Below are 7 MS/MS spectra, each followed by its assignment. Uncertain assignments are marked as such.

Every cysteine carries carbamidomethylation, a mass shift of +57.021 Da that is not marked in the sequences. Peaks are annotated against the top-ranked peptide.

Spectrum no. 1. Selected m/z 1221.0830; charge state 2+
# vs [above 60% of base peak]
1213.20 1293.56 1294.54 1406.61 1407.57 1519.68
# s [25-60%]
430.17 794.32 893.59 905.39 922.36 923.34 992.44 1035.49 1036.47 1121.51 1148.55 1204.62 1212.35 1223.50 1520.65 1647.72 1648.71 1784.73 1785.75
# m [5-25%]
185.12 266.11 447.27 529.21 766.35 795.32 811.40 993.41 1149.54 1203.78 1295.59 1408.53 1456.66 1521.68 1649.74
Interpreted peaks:
- y_1+ +R(+10), 185.12
- y_3+ +YV, 447.27
- y_8+, 992.44
- y_9+ +E, 1121.51
- y_11+ +AT, 1293.56
- y_12+ +L, 1406.61
- y_13+ +I, 1519.68
- y_14+ +Q, 1647.72
- y_15+ +H, 1784.73
- b_4+, 430.17
- b_5+ +V, 529.21
- b_7+ +QH, 794.32
- b_8+ +Q, 922.36
- b_9+ +I, 1035.49
- b_10+ +L, 1148.55
- y_2-H2O+, 266.11
- a_7+, 766.35
- y_7+ or b_8-NH3+, 905.39
- precursor-H2O++, 1212.35
- b_7+ isotope, 795.32
- b_8+ isotope, 923.34
- y_8+ isotope, 993.41
- b_9+ isotope, 1036.47
- b_10+ isotope, 1149.54
- y_11+ isotope, 1294.54
- y_12+ isotope, 1407.57
- y_13+ isotope, 1520.65
- y_15+ isotope, 1785.75
Peptide candidates:
* NAEDVQHQILATESSNQEYVR(+10)	0.99
Intensity explained: 74% | Measured neutral mass: 2440.151 Da

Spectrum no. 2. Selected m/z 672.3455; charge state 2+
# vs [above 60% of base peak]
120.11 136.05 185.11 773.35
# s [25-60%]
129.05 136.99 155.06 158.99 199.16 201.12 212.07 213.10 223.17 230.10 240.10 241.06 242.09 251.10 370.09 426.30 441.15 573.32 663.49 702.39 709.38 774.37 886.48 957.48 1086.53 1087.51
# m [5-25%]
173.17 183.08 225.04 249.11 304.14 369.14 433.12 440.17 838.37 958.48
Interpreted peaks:
- y_1+ +R(+10), 185.11
- y_3+ +LQ, 426.30
- y_4+ +F, 573.32
- y_5+ +E, 702.39
- y_6+ +A, 773.35
- y_7+ +L, 886.48
- y_8+ +A, 957.48
- y_9+ +E, 1086.53
- b_2-H2O+, 240.10
- b_2-NH3+, 241.06
- b_3-H2O+, 369.14
- b_3-NH3+, 370.09
- b_4-H2O+, 440.17
- b_4-NH3+, 441.15
- a_2+, 230.10
- precursor-H2O++, 663.49
- imm F, 120.11
- y_6+ isotope, 774.37
- y_8+ isotope, 958.48
- y_9+ isotope, 1087.51
Peptide candidates:
* QEEALAEFLQR(+10)	0.99
Intensity explained: 60% | Measured neutral mass: 1342.676 Da

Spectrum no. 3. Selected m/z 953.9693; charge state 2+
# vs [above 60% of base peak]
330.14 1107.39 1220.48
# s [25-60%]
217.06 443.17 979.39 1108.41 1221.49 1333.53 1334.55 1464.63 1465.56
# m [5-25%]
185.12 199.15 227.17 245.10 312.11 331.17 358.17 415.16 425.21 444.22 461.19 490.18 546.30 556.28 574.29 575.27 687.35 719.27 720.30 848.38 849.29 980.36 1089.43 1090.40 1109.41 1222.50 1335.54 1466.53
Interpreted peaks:
- y_1+ +R(+10), 185.12
- y_4+ +SSM, 490.18
- y_6+ +TQ, 719.27
- y_7+ +E, 848.38
- y_8+ +M, 979.39
- y_9+ +Q, 1107.39
- y_10+ +I, 1220.48
- y_11+ +I, 1333.53
- y_12+ +M, 1464.63
- b_2+ +SE, 217.06
- b_3+ +L, 330.14
- b_4+ +L, 443.17
- b_5+ +M, 574.29
- b_6+ +I, 687.35
- y_9-H2O+, 1089.43
- y_9-NH3+, 1090.40
- b_2-H2O+, 199.15
- b_3-H2O+, 312.11
- b_4-H2O+, 425.21
- b_5-H2O+, 556.28
- a_4+, 415.16
- a_5+, 546.30
- b_4+ isotope, 444.22
- b_5+ isotope, 575.27
- y_6+ isotope, 720.30
- y_7+ isotope, 849.29
- y_8+ isotope, 980.36
- y_9+ isotope, 1108.41
- y_10+ isotope, 1221.49
- y_11+ isotope, 1334.55
- y_12+ isotope, 1465.56
Peptide candidates:
* SELLMIIQMETQSSMR(+10)	0.99
Intensity explained: 88% | Measured neutral mass: 1905.924 Da

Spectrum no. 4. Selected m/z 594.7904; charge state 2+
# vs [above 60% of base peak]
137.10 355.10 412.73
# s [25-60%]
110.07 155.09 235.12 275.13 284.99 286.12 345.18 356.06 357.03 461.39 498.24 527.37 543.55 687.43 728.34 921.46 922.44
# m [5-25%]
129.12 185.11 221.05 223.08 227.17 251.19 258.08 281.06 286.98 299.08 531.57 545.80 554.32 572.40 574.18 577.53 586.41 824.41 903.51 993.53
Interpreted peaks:
- y_1+ +R(+10), 185.11
- y_2+ +C, 345.18
- y_4+ +ND, 574.18
- y_5+ +I, 687.43
- y_6+ +H, 824.41
- y_6++, 412.73
- y_7+ +P, 921.46
- y_7++, 461.39
- y_7-H2O+, 903.51
- b_2-NH3+, 251.19
- imm H, 110.07
Peptide candidates:
* K(+8)MPHINDCR(+10)	0.99
Intensity explained: 30% | Measured neutral mass: 1187.566 Da

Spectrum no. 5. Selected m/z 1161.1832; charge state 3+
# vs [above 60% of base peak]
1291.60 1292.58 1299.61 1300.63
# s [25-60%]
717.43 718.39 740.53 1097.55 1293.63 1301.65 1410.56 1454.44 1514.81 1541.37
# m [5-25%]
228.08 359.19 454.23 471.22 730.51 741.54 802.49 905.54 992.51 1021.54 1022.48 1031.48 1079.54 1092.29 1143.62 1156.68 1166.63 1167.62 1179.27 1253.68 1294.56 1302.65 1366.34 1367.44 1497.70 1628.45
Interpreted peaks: nothing assigned
Peptide candidates: none found
Measured neutral mass: 3480.528 Da

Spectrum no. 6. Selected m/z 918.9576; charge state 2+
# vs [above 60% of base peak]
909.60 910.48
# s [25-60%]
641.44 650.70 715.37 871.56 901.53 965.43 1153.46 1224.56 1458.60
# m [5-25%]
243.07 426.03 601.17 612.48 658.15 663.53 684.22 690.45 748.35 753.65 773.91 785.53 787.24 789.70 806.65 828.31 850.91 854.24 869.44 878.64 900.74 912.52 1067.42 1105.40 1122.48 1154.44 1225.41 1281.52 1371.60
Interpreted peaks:
- y_5+, 601.17
- y_6+ +N, 715.37
- y_7+ +L, 828.31
- y_8+ +H, 965.43
- y_10+ +ST, 1153.46
- y_11+ +A, 1224.56
- y_12+ +F, 1371.60
- y_13+ +S, 1458.60
- y_15++ +NQ, 850.91
- b_6+, 684.22
- b_10+, 1122.48
- b_10-NH3+, 1105.40
- precursor-H2O++, 909.60
- y_10+ isotope, 1154.44
- y_11+ isotope, 1225.41
Peptide candidates:
* K(+8)NQSFASTHLNQNSSR(+10)	0.99
Intensity explained: 42% | Measured neutral mass: 1835.901 Da

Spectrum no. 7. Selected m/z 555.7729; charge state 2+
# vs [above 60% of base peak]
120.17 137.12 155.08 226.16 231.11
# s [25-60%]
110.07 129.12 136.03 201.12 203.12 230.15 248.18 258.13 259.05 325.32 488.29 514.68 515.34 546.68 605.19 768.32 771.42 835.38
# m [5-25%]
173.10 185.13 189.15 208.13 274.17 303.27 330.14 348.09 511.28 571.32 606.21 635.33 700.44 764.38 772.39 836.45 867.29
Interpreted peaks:
- y_1+ +K(+8), 155.08
- y_2+ +A, 226.16
- y_3+ +V, 325.32
- y_4+ +Y, 488.29
- y_5+ +M(ox), 635.33
- y_6+ +E, 764.38
- y_7+ +A, 835.38
- y_1-H2O+, 137.12
- y_2-H2O+, 208.13
- b_2-H2O+, 258.13
- b_2-NH3+, 259.05
- b_3-NH3+, 330.14
- b_5-H2O+, 605.19
- b_6-H2O+, 768.32
- b_7-H2O+, 867.29
- a_2+, 248.18
- precursor-H2O++, 546.68
- imm F, 120.17
- imm Y, 136.03
- y_7+ isotope, 836.45
Peptide candidates:
* QFAEM(ox)YVAK(+8)	0.99
Intensity explained: 57% | Measured neutral mass: 1109.531 Da

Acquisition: The analysed material came from Homo sapiens. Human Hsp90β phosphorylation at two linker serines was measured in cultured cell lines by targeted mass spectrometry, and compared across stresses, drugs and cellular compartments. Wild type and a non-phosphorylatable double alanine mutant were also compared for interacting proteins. The peptides were measured on Orbitrap Fusion. Fragments were measured at unit resolution, so match them within 0.5 m/z.